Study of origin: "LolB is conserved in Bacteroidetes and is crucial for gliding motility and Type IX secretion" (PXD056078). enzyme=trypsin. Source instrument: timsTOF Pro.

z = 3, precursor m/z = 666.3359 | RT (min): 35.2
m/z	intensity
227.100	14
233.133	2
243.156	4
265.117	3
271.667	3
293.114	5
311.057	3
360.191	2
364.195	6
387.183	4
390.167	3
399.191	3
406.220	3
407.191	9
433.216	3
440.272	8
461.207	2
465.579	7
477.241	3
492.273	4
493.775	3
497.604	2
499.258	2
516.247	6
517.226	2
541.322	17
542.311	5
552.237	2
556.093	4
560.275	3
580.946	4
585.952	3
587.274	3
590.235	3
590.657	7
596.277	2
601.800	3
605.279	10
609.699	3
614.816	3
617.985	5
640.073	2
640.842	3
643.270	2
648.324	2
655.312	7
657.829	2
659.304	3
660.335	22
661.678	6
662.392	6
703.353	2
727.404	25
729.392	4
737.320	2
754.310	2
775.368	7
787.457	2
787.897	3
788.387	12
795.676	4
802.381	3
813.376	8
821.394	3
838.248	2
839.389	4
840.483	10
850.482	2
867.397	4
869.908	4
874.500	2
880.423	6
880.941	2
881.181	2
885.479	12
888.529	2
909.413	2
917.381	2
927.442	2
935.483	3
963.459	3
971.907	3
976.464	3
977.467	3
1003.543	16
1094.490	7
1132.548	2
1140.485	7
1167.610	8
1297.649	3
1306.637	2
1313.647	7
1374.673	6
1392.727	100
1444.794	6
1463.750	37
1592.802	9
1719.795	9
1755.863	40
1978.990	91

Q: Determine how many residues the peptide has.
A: 15 residues.

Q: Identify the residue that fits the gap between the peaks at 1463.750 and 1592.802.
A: The residue mass of glutamate (E) is 129.043, which matches the gap of 129.052.

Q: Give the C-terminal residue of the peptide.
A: The residue is arginine (R).

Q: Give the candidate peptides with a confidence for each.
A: {"QIYEAPEYYLWTHKR": "99%"}

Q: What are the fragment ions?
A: 265.117 internal-YE-CO | 293.114 internal-YE | 390.167 internal-PEY | 440.272 y3 | 461.207 internal-YEAP | 516.247 b4-H2O | 517.226 b4-NH3 | 541.322 y4 | 587.274 b5-H2O | 648.324 y9++ | 660.335 precursor-H2O+++ | 727.404 y5 | 787.897 y12-H2O++ | 788.387 y12-NH3++ | 813.376 b7-H2O | 839.389 b13-NH3++ | 840.483 y6 | 869.908 y13-NH3++ | 1003.543 y7 | 1140.485 b9-NH3 | 1374.673 y10-H2O | 1392.727 y10 | 1463.750 y11 | 1592.802 y12 | 1755.863 y13

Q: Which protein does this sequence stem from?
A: Lipid A biosynthesis acyltransferase (BKM63_21655, A0A1J7BMW4), residues 270 to 284; it is shared, with other genes numbering 1.